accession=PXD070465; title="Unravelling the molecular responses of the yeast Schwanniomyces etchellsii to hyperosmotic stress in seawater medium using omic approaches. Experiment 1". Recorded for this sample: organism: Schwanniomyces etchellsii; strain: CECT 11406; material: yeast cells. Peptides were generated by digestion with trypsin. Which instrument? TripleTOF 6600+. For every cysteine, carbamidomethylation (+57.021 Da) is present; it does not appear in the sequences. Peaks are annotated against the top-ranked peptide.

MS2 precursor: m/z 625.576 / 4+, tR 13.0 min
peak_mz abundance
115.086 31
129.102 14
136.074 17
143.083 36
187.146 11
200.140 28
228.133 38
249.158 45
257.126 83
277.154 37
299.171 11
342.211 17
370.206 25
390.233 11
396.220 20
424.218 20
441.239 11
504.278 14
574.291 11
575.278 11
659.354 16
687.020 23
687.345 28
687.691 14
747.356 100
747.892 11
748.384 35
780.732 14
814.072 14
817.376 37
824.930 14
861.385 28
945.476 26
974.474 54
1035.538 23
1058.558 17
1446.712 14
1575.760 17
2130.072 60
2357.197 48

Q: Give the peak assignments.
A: {"y5+": 574.291, "y7+": 817.376, "y8+": 945.476, "y9+": 1058.558, "y13+": 1446.712, "y14+": 1575.760, "y18+++": 687.020, "y19+": 2130.072, "y20+++": 748.384, "y21+": 2357.197, "b2+": 143.083, "b3+": 257.126, "b4+": 370.206, "b5+": 441.239, "b5-NH3+": 424.218, "b10-H2O+": 1035.538, "a2+": 115.086, "a4+": 342.211, "NL-CO internal": 200.140, "NL internal": 228.133, "ANL internal": 299.171}

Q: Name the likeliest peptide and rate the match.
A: AANLALQNKEEGTTIKDQGDNLR (confidence 0.99)